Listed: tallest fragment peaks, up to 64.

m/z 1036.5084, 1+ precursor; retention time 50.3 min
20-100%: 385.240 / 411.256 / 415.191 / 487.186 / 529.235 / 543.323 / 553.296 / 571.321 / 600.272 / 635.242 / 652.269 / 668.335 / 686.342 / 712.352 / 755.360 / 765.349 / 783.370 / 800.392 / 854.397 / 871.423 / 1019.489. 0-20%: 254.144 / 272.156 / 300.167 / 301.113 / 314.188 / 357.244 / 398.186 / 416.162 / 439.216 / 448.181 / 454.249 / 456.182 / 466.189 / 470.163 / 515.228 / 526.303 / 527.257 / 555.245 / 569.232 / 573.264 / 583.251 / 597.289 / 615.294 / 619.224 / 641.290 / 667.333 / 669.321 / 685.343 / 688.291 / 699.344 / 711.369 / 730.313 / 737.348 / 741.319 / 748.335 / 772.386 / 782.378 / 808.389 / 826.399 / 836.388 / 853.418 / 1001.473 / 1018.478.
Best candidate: ATVLWDNAF
ID confidence: near certain
Competing matches: none close
Calculated monoisotopic mass: 1035.5025 Da
Matched intensity: 64%
Precursor neutral mass: 1035.501 Da
Residues whose order the peaks leave open: A1-V3
Identified fragments: 272.156: b3, 300.167: int LW, 301.113: int DNA, 357.244: a4, 385.240: b4, 415.191: int LWD, 448.181: y4-H2O, 466.189: y4, 487.186: int WDNA, 529.235: int LWDN, 543.323: a5, 553.296: b5-H2O, 571.321: b5, 635.242: y5-NH3, 652.269: y5, 668.335: b6-H2O, 686.342: b6, 748.335: y6-NH3, 765.349: y6, 772.386: a7, 782.378: b7-H2O, 783.370: b7-NH3, 800.392: b7, 853.418: b8-H2O, 854.397: b8-NH3, 871.423: b8, 1018.478: p-H2O, 1019.489: p-NH3

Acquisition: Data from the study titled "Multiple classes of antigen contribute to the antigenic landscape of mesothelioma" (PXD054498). Sample origin: Homo sapiens. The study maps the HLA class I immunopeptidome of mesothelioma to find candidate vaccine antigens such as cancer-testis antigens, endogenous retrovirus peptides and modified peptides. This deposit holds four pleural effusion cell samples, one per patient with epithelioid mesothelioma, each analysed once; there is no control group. Sample conditions: material: pleural effusion cells; clinical group: epithelioid malignant pleural mesothelioma; extract: HLA class I peptides (W6/32 immunoprecipitation). Take into account that no protease digestion was applied to these peptides. Which instrument? Bruker Daltonics timsTOF series.